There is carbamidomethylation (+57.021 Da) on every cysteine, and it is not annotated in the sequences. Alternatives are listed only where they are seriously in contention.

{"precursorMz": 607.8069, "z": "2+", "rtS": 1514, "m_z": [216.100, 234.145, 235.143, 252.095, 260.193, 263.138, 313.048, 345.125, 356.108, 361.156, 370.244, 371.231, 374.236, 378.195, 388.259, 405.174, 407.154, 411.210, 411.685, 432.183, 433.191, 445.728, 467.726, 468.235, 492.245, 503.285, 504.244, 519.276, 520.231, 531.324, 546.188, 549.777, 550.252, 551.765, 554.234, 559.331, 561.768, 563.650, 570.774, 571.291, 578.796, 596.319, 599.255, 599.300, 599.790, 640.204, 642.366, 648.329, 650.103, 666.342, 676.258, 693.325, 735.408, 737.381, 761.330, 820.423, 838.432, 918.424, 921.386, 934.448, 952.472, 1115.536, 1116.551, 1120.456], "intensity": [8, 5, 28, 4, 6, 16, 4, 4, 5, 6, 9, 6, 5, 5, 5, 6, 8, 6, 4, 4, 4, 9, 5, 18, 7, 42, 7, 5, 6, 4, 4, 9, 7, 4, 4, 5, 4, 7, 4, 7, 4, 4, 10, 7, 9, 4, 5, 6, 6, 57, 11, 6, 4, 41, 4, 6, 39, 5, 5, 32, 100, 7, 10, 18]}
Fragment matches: 952.472: y8, 666.342: y5, 503.285: y4, 737.381: y6, 838.432: y7, 934.448: y8-H2O, 235.143: a2, 468.235: y8-NH3++, 263.138: b2, 370.244: y3-H2O, 407.154: internal YDQ, 599.300: prec-NH3++, 1115.536: y9, 820.423: y7-H2O, 371.231: y3-NH3, 648.329: y5-H2O, 260.193: y2, 411.210: y7-NH3++, 467.726: y8-H2O++, 388.259: y3
Best hit: VYNTAYDQLK
ID confidence: very strong, 99%
Alternatives: nothing close
Molecular formula: C55H83N13O18
Calculated monoisotopic mass: 1213.5979 Da
Error: +1.1 ppm
Matched intensity: 63%
Backbone bonds with an ion: 8 of 9
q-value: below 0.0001
Protein's organism: Caulobacter vibrioides
Neutral mass: 1213.599 Da
Residues the ladder does not order: L9-K10

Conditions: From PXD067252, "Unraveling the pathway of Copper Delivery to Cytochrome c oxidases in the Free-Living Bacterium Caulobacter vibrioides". The sample analysed here came from Caulobacter vibrioides NA1000. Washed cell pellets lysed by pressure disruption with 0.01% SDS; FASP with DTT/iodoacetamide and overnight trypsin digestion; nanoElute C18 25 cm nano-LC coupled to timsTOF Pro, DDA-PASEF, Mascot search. Conditions of this sample: strain: NA1000; material: whole cells. Digestion of the proteins employed trypsin. What were the spectra measured on? timsTOF Pro.